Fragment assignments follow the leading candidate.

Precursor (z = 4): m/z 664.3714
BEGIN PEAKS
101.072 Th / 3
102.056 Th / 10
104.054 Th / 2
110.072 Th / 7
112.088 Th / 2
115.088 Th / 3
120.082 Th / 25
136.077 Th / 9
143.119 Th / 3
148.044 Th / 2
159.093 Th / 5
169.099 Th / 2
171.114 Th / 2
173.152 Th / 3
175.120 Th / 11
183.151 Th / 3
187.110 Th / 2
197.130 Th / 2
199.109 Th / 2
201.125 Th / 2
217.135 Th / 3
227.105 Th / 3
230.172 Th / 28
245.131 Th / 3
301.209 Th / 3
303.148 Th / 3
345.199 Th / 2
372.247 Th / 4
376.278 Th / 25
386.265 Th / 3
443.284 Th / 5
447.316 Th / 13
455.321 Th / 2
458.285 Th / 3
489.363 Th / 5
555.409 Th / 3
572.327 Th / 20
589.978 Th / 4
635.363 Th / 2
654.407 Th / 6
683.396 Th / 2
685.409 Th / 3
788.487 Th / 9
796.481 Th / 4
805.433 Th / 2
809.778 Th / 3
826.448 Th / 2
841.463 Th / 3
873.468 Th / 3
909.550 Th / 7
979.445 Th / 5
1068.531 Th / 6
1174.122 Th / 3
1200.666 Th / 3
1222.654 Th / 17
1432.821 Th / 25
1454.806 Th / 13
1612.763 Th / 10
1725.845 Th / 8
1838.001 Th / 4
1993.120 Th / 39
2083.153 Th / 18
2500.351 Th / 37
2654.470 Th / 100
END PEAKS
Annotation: none made
First choice: none found
Neutral mass: 2653.456 Da

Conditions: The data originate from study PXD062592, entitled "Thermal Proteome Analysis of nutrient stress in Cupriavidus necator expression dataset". In terms of species, the sample is from Cupriavidus necator H16. The sample: strain: H16; material: cells. The proteins had been digested by trypsin. For these measurements the instrument was Q Exactive. The software merged each recognised isotope cluster into one peak at charge 1.